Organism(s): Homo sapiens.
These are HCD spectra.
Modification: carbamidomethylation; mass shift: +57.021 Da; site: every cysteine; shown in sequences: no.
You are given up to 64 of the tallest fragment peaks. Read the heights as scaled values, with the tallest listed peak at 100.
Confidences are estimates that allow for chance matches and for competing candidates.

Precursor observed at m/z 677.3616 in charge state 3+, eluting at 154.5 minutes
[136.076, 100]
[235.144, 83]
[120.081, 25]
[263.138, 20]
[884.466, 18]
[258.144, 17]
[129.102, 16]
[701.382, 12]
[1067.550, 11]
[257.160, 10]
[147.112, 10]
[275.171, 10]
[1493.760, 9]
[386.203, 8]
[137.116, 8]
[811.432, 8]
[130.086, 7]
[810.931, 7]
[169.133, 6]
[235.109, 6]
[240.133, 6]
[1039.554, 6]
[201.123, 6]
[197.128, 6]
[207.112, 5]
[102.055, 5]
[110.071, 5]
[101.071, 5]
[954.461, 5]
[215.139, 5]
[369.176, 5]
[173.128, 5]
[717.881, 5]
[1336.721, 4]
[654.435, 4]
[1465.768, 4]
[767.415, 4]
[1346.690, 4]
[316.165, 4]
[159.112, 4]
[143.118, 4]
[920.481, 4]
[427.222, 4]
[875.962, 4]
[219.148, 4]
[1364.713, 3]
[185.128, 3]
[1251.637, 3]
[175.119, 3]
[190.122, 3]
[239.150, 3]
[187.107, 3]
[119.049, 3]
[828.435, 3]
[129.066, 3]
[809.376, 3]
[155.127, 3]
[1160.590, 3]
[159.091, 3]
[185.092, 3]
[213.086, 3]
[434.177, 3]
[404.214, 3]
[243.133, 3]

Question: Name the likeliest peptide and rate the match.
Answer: YVFSVSTFRELPSLEQK
Confidence: 0.99
Close rivals: n/a

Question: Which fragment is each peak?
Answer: immonium Y = 136.08, a2 = 235.14, immonium F = 120.08, b2 = 263.14, y15²⁺ = 884.47, y2-NH3 = 258.14, y1-H2O = 129.10, y6 = 701.38, y2-H2O = 257.16, y1 = 147.11, y2 = 275.17, y3-H2O = 386.20, y14²⁺ iso1 = 811.43, y1-NH3 = 130.09, y14²⁺ = 810.93, internal-FS = 235.11, internal-SL = 201.12, internal-FS-CO = 207.11, immonium E = 102.06, immonium Q = 101.07, internal-EL-CO = 215.14, internal-SL-CO = 173.13, y12²⁺ = 717.88, y13²⁺ = 767.42, internal-SV-CO = 159.11, internal-SV = 187.11, internal-PS = 185.09, y3 = 404.21, internal-EL = 243.13

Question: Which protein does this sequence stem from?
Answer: Collagen alpha-3(VI) chain (COL6A3, P12111), residues 1387 to 1403.

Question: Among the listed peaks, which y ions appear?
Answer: y1, y2, y3, y6, y12, y13, y14 and y15.

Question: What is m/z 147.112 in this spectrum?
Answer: m/z 147.112, ion y1, the last residue (K), charge 1+.